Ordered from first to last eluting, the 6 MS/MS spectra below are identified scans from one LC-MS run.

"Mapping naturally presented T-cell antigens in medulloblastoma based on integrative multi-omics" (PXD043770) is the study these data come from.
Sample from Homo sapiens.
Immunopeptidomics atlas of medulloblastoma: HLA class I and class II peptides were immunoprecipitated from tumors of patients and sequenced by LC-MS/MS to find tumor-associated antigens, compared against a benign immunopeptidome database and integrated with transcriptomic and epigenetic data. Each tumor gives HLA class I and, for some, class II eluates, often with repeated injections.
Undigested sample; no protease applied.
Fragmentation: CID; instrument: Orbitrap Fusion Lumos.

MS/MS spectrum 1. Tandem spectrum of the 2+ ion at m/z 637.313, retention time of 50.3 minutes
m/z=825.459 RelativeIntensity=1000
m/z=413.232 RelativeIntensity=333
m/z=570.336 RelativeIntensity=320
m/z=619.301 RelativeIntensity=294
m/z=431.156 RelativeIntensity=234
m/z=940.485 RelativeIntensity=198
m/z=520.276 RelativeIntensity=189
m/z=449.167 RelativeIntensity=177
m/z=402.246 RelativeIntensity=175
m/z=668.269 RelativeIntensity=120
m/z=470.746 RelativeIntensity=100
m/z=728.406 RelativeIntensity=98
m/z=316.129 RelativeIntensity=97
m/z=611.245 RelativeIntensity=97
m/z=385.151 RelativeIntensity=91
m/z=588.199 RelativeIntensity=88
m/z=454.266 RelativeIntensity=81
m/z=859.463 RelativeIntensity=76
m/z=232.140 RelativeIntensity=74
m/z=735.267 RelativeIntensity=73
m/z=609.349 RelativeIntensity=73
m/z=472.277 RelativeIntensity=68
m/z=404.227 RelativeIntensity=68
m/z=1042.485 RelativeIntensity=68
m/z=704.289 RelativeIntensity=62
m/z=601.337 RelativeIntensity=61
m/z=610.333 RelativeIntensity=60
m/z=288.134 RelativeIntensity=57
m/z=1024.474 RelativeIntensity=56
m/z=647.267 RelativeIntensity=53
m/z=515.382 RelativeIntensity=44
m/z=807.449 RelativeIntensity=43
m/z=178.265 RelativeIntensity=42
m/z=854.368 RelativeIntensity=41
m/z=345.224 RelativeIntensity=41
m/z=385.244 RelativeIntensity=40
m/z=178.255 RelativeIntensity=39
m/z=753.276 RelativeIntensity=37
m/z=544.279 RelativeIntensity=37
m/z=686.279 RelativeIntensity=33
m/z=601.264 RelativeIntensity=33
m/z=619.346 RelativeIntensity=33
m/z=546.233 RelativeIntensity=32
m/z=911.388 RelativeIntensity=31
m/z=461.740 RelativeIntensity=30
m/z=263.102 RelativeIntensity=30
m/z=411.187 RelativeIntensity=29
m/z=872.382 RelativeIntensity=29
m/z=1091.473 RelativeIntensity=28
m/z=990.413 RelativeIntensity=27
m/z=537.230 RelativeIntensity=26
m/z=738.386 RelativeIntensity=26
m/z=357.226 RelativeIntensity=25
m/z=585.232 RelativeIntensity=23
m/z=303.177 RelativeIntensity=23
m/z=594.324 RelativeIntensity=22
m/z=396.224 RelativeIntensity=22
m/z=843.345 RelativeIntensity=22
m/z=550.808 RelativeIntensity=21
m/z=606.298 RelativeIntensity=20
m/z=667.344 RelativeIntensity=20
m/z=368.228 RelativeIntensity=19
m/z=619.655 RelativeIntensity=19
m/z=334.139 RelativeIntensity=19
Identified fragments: 232.140 -> y2 +GR, 345.224 -> y3 +L, 402.246 -> y4 +G, 570.336 -> y6 +PA, 728.406 -> y8 +TG, 825.459 -> y9 +P, 413.232 -> y9++, 940.485 -> y10 +D, 470.746 -> y10++, 544.279 -> y11++ +F, 334.139 -> b3 +EGF, 449.167 -> b4 +D, 647.267 -> b6 +PT, 704.289 -> b7 +G, 872.382 -> b9 +PA, 1042.485 -> b11 +GL, 610.333 -> y7-NH3, 807.449 -> y9-H2O, 404.227 -> y9-H2O++, 461.740 -> y10-H2O++, 316.129 -> b3-H2O, 431.156 -> b4-H2O, 686.279 -> b7-H2O, 854.368 -> b9-H2O, 911.388 -> b10-H2O, 1024.474 -> b11-H2O, 263.102 -> internal-FD, 396.224 -> internal-PAGLG
Peptide matches: {"EGFDPTGPAGLGR": "99%"}
Molecular formula: C55H84N16O19
Order taken from the database: E1-G2, P8-A9, G12-R13

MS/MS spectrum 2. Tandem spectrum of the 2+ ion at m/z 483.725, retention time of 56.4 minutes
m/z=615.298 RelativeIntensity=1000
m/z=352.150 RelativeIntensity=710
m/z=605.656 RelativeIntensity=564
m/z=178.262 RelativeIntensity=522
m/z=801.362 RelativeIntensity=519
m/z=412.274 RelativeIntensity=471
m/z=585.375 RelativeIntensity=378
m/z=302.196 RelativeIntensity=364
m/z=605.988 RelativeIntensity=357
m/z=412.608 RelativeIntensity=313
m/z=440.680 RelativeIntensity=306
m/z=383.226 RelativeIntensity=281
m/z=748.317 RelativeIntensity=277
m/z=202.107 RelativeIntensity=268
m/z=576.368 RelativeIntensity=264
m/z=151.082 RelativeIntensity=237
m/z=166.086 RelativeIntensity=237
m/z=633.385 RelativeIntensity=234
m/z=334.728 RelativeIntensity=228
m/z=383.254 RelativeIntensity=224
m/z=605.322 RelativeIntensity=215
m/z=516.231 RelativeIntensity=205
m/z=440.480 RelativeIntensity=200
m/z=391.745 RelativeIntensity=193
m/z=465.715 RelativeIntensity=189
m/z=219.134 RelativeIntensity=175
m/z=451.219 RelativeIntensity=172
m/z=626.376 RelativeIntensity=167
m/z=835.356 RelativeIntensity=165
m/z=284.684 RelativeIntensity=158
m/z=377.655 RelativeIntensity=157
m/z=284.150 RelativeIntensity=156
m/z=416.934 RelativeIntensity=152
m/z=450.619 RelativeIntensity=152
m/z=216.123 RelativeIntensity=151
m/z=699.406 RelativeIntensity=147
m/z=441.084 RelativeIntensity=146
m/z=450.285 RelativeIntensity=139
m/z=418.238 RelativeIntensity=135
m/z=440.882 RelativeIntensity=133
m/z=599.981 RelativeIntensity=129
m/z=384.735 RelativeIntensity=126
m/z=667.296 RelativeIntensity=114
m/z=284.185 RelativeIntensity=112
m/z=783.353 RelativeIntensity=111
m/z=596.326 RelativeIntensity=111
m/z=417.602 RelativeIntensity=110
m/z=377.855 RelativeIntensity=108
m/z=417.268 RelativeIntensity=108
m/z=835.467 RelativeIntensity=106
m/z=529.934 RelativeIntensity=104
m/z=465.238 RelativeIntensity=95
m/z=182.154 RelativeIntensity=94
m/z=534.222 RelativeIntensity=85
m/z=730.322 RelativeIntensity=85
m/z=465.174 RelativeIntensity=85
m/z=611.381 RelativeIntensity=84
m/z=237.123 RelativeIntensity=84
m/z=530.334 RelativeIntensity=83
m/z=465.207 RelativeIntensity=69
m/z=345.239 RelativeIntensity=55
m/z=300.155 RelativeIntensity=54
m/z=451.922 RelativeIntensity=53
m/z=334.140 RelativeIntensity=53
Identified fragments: 166.086 -> y1 +F, 237.123 -> y2 +A, 352.150 -> y3 +D, 451.219 -> y4 +V, 667.296 -> y6 +DT, 300.155 -> b3 +AEV, 516.231 -> b5 +DT, 615.298 -> b6 +V, 730.322 -> b7 +D, 801.362 -> b8 +A, 334.140 -> y3-H2O, 783.353 -> b8-H2O
Peptide matches: {"AEVDTVDAF": "99%"}
Molecular formula: C42H63N9O17
Order taken from the database: A1-V3, D4-T5

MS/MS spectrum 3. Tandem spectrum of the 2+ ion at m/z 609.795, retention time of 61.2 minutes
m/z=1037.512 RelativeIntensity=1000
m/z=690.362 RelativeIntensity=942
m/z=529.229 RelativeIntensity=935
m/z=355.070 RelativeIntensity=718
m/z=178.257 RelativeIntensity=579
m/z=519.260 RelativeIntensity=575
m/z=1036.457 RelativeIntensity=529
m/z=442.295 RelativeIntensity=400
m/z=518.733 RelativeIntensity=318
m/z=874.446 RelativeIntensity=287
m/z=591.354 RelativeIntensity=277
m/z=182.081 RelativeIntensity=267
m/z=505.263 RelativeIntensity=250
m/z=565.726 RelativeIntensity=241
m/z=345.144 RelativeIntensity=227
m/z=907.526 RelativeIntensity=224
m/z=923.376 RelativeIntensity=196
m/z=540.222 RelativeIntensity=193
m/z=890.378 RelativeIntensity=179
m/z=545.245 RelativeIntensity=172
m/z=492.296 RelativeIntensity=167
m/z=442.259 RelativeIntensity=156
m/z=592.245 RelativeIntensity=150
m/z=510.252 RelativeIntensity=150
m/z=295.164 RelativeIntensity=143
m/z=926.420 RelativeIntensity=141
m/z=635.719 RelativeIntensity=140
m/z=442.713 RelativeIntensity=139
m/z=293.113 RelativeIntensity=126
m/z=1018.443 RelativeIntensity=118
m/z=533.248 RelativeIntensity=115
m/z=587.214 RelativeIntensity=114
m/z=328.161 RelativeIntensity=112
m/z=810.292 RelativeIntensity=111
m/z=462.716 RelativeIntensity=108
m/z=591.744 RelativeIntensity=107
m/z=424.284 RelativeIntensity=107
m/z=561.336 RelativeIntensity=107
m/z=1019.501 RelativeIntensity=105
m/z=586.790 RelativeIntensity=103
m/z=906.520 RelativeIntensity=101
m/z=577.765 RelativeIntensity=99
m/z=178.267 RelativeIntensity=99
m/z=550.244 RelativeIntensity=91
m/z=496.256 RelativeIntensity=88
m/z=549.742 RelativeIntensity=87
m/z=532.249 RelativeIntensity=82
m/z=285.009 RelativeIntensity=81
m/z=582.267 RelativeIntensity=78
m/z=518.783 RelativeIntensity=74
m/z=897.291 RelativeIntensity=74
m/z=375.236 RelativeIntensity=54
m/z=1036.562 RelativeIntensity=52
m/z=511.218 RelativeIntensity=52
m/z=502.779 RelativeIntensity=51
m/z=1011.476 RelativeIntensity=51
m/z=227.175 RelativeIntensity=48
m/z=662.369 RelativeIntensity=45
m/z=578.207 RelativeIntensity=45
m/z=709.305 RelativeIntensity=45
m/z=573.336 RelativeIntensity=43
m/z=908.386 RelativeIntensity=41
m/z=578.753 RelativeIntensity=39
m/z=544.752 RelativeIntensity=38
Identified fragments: 182.081 -> y1 +Y, 345.144 -> y2 +Y, 529.229 -> y4 +PS, 690.362 -> b5, 874.446 -> b7 +PS, 1037.512 -> b8 +Y, 519.260 -> b8++, 511.218 -> y4-H2O, 462.716 -> y7-H2O++, 1019.501 -> b8-H2O, 510.252 -> b8-H2O++, 662.369 -> a5
Peptide matches: {"YLHYLPSYY": "90%"}
Molecular formula: C62H79N11O15
Order taken from the database: Y1-L5, P6-S7

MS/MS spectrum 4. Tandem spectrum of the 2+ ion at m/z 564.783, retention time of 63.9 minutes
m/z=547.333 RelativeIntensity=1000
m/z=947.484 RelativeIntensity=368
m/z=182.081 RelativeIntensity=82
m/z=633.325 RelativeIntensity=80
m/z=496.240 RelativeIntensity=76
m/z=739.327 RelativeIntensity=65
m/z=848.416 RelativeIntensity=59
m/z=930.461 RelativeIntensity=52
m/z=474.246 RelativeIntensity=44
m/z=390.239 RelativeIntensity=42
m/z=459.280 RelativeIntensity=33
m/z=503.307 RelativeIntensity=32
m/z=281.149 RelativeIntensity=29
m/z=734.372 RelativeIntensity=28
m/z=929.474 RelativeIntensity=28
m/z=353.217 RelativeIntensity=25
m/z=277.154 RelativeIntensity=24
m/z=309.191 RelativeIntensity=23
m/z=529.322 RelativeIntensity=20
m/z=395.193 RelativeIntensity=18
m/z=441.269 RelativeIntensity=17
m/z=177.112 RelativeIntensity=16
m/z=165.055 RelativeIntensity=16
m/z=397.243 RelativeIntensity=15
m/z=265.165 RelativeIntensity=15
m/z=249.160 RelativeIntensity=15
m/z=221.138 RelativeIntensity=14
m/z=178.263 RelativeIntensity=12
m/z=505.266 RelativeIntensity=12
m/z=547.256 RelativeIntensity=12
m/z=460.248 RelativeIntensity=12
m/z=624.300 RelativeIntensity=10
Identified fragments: 182.081 -> y1 +Y, 281.149 -> y2 +V, 395.193 -> y3 +N, 496.240 -> y4 +T, 624.300 -> y5 +Q, 739.327 -> y6 +D, 277.154 -> b2 +YI, 390.239 -> b3 +L, 505.266 -> b4 +D, 633.325 -> b5 +Q, 734.372 -> b6 +T, 848.416 -> b7 +N, 947.484 -> b8 +V, 929.474 -> b8-H2O, 930.461 -> b8-NH3, 249.160 -> a2
Peptide matches: {"YILDQTNVY": "99%"}
Molecular formula: C52H77N11O17
Order taken from the database: Y1-I2

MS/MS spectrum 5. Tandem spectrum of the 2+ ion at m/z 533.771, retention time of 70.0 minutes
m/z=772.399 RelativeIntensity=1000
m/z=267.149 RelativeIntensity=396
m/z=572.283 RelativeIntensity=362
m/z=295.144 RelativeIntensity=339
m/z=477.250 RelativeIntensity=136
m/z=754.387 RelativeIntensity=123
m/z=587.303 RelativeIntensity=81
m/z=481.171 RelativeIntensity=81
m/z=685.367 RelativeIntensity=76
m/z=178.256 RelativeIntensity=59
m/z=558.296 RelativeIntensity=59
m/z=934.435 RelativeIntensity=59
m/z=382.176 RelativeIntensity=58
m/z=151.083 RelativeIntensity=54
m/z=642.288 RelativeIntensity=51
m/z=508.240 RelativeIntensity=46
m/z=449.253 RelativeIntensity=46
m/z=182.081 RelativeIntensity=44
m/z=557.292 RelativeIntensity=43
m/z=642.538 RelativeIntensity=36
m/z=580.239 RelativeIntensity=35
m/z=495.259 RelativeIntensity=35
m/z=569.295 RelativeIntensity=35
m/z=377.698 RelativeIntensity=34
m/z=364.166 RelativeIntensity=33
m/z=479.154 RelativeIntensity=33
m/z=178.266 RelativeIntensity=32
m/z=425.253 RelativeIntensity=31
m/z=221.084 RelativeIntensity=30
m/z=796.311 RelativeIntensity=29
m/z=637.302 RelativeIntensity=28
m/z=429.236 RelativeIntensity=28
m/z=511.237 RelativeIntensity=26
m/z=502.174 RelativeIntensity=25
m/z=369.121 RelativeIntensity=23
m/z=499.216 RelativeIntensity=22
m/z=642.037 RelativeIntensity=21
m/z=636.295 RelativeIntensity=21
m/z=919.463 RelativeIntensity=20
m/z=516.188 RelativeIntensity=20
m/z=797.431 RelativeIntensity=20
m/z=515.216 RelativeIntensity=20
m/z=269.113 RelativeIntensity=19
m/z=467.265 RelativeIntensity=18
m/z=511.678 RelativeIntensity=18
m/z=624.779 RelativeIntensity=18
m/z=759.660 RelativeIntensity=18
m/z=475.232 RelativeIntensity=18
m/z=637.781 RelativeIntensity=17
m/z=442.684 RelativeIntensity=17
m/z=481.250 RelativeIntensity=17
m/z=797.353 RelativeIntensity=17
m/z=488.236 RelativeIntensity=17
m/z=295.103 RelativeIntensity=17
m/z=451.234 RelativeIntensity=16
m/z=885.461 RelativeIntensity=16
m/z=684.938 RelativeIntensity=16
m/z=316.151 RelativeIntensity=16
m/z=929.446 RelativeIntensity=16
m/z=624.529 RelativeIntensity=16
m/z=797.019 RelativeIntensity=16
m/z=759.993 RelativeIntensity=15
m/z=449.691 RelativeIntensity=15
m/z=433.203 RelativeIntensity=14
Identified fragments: 182.081 -> y1 +Y, 475.232 -> y4 +HVG, 572.283 -> y5 +P, 685.367 -> y6 +L, 772.399 -> y7 +S, 919.463 -> y8 +F, 295.144 -> b2 +FF, 382.176 -> b3 +S, 495.259 -> b4 +L, 885.461 -> b8, 754.387 -> y7-H2O, 377.698 -> y7-H2O++, 451.234 -> y8-H2O++, 364.166 -> b3-H2O, 477.250 -> b4-H2O, 267.149 -> a2, 467.265 -> a4
Peptide matches: {"FFSLPHVGY": "99%"}
Molecular formula: C54H71N11O12
Order taken from the database: H6-G8

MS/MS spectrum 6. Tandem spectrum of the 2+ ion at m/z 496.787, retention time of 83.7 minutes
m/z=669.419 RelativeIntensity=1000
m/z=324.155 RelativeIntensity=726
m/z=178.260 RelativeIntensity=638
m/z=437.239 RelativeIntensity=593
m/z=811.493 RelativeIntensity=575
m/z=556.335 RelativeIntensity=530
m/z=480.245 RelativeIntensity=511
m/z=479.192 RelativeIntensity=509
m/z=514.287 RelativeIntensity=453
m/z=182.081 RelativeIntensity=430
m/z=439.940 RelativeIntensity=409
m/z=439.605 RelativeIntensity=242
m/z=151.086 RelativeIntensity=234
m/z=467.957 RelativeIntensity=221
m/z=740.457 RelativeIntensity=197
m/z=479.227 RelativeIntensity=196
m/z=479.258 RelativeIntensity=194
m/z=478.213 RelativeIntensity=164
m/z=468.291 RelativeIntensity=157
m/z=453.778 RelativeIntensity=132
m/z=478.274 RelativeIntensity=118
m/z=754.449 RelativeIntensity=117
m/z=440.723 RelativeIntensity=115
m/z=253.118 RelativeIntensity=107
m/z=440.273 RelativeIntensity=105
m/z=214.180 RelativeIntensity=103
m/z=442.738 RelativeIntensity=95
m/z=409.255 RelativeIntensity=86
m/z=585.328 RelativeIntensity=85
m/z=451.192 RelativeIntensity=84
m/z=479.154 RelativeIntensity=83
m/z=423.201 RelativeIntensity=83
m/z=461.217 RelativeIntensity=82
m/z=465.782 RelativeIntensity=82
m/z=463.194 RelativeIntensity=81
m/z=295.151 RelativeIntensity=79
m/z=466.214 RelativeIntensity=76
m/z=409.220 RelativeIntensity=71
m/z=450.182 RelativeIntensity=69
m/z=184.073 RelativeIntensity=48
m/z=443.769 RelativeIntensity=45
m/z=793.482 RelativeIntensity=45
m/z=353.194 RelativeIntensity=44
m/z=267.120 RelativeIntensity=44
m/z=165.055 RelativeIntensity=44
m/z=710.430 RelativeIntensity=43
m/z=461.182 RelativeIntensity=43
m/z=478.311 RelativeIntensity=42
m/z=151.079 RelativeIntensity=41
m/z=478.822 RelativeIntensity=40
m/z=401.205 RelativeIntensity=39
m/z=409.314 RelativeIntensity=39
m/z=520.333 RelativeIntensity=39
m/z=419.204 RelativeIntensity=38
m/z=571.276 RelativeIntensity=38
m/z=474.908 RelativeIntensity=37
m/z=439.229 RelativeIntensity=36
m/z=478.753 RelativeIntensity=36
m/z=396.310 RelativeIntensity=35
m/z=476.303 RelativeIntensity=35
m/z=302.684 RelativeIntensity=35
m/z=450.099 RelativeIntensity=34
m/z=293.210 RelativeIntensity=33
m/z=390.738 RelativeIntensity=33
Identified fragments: 182.081 -> y1 +Y, 253.118 -> y2 +A, 324.155 -> y3 +A, 437.239 -> y4 +I, 556.335 -> b5, 669.419 -> b6 +I, 740.457 -> b7 +A, 811.493 -> b8 +A, 793.482 -> b8-H2O
Peptide matches: {"LLTDIIAAY": "99%"}
Molecular formula: C47H77N9O14
Order taken from the database: L1-I5